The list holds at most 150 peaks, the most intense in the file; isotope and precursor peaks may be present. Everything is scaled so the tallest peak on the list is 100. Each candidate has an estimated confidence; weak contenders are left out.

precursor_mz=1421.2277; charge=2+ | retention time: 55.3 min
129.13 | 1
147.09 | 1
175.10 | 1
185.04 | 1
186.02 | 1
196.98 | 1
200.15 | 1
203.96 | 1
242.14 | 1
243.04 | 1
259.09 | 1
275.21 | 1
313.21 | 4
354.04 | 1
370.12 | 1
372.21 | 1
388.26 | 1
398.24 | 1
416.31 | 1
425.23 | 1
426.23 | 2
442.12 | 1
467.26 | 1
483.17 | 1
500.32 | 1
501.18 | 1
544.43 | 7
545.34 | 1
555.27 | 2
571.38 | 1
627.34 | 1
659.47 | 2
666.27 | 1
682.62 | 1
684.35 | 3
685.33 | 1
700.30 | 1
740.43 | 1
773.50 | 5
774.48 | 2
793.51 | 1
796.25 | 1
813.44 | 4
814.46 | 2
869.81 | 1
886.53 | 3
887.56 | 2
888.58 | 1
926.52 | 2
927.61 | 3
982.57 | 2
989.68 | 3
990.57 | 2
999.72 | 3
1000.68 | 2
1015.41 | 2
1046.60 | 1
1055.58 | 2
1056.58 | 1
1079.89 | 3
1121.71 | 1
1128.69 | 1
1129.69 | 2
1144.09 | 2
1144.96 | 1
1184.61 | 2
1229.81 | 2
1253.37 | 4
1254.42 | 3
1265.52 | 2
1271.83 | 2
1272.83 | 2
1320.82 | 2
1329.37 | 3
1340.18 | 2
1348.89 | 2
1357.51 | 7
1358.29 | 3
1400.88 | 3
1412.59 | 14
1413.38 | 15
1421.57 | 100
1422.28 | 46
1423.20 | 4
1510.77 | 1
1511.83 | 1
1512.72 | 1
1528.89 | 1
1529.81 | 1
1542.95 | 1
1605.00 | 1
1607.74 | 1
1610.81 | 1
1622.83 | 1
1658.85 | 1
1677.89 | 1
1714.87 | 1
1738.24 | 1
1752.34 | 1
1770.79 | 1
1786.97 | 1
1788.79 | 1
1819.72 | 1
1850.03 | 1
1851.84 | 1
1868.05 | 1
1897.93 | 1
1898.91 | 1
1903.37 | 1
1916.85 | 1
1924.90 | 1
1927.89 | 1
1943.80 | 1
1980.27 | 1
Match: IAQLEEELEEEQGNTELINDRLKK (0.99)
Modified residues: none
Calculated mass: 2840.4403 Da
Explained intensity: 28%
Cleavages seen: 21 of 23
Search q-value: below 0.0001
Protein match: Myosin-9 (Myh9, Q8VDD5)
Residues: 1731-1754
Protein's organism: Mus musculus
Neutral mass: 2840.441 Da
Residues whose order the peaks leave open: I1-A2, G13-N14
Peak identities:
- y1, 147.09
- y2, 275.21
- y3, 388.26
- y4, 544.43
- y5, 659.47
- y6, 773.50
- y7, 886.53
- y8, 999.72
- y9, 1128.69
- y10, 1229.81
- y12, 1400.88
- y13, 1528.89
- y17 2+, 1015.41
- y18 2+, 1079.89
- y19 2+, 1144.09
- y22 2+, 1329.37
- b2, 185.04
- b3, 313.21
- b4, 426.23
- b5, 555.27
- b6, 684.35
- b7, 813.44
- b8, 926.52
- b9, 1055.58
- b10, 1184.61
- y1-H2O, 129.13
- y8-NH3, 982.57
- y13-H2O, 1510.77
- y13-NH3, 1511.83
- b6-H2O, 666.27
- a4, 398.24
- precursor-H2O 2+, 1412.59
- y4 13C, 545.34
- b6 13C, 685.33
- y6 13C, 774.48
- b7 13C, 814.46
- y7 13C, 887.56
- y8 13C, 1000.68
- b9 13C, 1056.58
- y13-NH3 13C, 1512.72

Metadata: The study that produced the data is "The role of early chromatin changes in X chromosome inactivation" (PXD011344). Organism: Mus musculus. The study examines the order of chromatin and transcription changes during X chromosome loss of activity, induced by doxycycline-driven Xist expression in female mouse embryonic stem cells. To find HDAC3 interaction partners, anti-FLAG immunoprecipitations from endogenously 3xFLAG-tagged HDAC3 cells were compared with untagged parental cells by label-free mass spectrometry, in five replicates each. Conditions of this sample: strain: TX1072 female embryonic stem cell line or derived clone; material: embryonic stem cell nuclear extract; extract: anti-FLAG immunoprecipitation, on-bead digest. Enzyme used for proteolysis: trypsin. Which instrument and fragmentation? Orbitrap Fusion and HCD. MS2 resolution: low (0.5 m/z tolerance).